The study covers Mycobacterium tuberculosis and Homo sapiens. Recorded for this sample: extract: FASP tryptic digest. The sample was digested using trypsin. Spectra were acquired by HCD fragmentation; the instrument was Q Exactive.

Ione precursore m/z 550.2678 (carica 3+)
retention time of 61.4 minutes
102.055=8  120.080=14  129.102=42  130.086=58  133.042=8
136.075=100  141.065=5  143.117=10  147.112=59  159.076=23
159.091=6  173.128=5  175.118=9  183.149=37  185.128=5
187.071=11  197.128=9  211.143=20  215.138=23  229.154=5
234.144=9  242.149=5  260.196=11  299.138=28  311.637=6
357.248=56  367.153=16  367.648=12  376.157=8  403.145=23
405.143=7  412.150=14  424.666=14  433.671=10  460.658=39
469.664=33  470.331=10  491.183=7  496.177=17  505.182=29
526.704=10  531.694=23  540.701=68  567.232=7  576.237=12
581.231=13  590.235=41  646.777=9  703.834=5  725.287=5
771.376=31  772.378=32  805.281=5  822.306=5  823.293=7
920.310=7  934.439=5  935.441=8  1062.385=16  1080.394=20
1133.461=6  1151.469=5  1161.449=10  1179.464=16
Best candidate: ELGIC[Carbamidomethyl]PDDAAVIPIK, carrying a calcium ion in place of two protons (+37.947 Da) at an undetermined site
Assignment confidence: 90%
Protein match: Prolactin-inducible protein (PIP, P12273)
Residues: 119-133
Taxon: Homo sapiens
Precursor neutral mass: 1647.782 Da
Ions assigned: 102.055 (a1), 129.102 (y1-H2O), 130.086 (y1-NH3), 133.042 (Imm-C(cam)), 147.112 (y1), 215.138 (a2), 242.149 (int AAV), 260.196 (y2), 357.248 (y3), 470.331 (y4), 703.834 (y13(2+)), 805.281 (b7-H2O), 823.293 (b7), 920.310 (b8-H2O), 1062.385 (b10-H2O), 1080.394 (b10), 1151.469 (a11), 1161.449 (b11-H2O), 1179.464 (b11)